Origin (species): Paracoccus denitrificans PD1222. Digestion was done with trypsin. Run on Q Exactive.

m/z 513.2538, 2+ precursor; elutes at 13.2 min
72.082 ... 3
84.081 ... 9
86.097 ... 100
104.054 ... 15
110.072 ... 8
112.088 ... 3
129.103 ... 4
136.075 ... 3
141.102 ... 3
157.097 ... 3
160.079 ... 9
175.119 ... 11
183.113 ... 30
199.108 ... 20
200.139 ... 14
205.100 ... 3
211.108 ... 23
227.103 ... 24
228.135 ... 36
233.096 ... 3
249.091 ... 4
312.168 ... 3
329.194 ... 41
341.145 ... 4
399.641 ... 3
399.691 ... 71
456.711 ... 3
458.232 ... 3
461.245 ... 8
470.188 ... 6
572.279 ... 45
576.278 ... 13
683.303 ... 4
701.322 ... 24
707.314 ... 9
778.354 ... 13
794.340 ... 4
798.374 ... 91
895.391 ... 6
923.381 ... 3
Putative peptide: LNPENEPGR [very strong, 99%]
PTMs: none; Theoretical neutral mass: 1024.4938 Da; Precursor mass error: -0.7 ppm; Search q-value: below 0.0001; Protein's organism: Paracoccus denitrificans; Residues the ladder does not order: P7-G8
Assigned peaks: 175.12 is y1, 329.19 is y3, 458.23 is y4, 572.28 is y5, 701.32 is y6, 798.37 is y7, 399.69 is y7(2+), 456.71 is y8(2+), 228.14 is b2, 312.17 is y3-NH3, 895.39 is y8-NH3, 211.11 is b2-NH3, 200.14 is a2, 199.11 is int PE-CO, 227.10 is int PE, 341.15 is int NPE, 470.19 is int PENE, 86.10 is Imm-L/I, 112.09 is Imm-R-NH3
Apparently also in the isolation window: M(ox)TAMDNATR/2 at m/z 513.72, with 249.09 is b2, 461.25 is y4, 576.28 is y5, 707.31 is y6, 778.35 is y7